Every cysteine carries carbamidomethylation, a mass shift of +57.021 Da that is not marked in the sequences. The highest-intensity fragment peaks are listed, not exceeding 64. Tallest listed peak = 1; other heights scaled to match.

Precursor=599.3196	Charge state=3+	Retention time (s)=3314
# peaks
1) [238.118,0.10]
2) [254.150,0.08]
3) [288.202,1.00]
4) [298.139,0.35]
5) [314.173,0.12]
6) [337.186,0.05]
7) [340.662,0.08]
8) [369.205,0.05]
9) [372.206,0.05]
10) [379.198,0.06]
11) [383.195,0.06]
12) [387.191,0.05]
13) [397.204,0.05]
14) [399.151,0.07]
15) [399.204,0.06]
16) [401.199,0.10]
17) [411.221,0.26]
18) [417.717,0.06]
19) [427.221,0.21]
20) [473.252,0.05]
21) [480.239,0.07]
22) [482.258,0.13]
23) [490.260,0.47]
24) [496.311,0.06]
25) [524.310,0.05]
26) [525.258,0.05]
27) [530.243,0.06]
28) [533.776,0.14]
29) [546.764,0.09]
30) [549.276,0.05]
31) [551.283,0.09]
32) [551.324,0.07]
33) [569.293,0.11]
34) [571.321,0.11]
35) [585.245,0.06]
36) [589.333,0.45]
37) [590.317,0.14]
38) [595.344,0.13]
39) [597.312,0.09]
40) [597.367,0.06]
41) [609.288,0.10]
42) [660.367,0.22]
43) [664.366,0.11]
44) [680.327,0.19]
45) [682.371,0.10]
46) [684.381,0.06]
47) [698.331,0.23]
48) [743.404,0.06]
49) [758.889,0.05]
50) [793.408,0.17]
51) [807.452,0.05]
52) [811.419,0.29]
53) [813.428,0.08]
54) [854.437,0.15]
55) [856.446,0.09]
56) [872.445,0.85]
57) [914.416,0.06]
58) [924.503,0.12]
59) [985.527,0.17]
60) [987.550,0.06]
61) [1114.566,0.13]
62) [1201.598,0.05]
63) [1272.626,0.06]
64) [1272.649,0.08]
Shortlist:
1) IPAEIASEIET[Dehydrated]AVSDLR	80%
2) IPAEIASEIE[Dehydrated]TAVSDLR	5%
Annotation for the first candidate:
m/z 254.150: internal T[Dehydrated]AV
m/z 288.202: y2
m/z 298.139: internal PAE
m/z 314.173: internal AEI
m/z 372.206: y7^2
m/z 383.195: internal ET[Dehydrated]AV
m/z 397.204: internal IET[Dehydrated]A
m/z 401.199: internal EIAS
m/z 411.221: b4
m/z 482.258: internal PAEIA
m/z 490.260: y4
m/z 496.311: a5
m/z 524.310: b5
m/z 549.276: y10-NH3^2
m/z 569.293: internal PAEIAS
m/z 571.321: y5-H2O
m/z 589.333: y5
m/z 595.344: b6
m/z 660.367: y6
m/z 664.366: b7-H2O
m/z 682.371: b7
m/z 743.404: y7
m/z 793.408: y15^2
m/z 811.419: b8
m/z 854.437: y8-H2O
m/z 872.445: y8
m/z 924.503: b9
m/z 985.527: y9
m/z 1114.566: y10
m/z 1201.598: y11
m/z 1272.649: y12

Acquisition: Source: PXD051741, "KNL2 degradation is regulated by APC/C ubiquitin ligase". The sample comes from Arabidopsis thaliana. Conditions of this sample: extract: IgG bead affinity purification, in-gel tryptic digest. Cleaved with trypsin. Mass spectrometer: maXis.